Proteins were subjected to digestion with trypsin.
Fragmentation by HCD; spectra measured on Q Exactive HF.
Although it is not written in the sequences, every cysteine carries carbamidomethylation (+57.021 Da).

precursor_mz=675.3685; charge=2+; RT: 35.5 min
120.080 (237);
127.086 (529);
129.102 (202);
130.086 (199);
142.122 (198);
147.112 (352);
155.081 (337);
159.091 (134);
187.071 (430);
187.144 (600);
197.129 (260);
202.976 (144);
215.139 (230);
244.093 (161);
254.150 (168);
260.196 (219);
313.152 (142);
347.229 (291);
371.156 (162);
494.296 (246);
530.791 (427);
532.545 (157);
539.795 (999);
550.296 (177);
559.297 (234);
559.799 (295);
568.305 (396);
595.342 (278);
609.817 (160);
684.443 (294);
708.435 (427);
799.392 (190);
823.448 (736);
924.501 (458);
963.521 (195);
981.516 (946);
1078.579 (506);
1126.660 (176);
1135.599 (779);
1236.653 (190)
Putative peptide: LTGPGTDLTFSIK, secure, 99%
Mods: none; Backbone bonds with an ion: 12 of 12; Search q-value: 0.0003; Measured neutral mass: 1348.722 Da
Identified fragments: 120.080 is F immonium, 127.086 is internal GP-CO, 129.102 is y1-H2O, 130.086 is y1-NH3, 147.112 is y1, 155.081 is internal GP, 187.144 is a2, 197.129 is b2-H2O, 215.139 is b2, 254.150 is b3-H2O, 260.196 is y2, 313.152 is internal TGPG, 347.229 is y3, 371.156 is internal PGTD, 494.296 is y4, 530.791 is y10-H2O^2+, 539.795 is y10^2+, 559.297 is y11-H2O^2+, 559.799 is y11-H2O^2+ 13C, 568.305 is y11^2+, 595.342 is y5, 609.817 is y12-H2O^2+, 708.435 is y6, 823.448 is y7, 924.501 is y8, 963.521 is y9-H2O, 981.516 is y9, 1078.579 is y10, 1135.599 is y11, 1236.653 is y12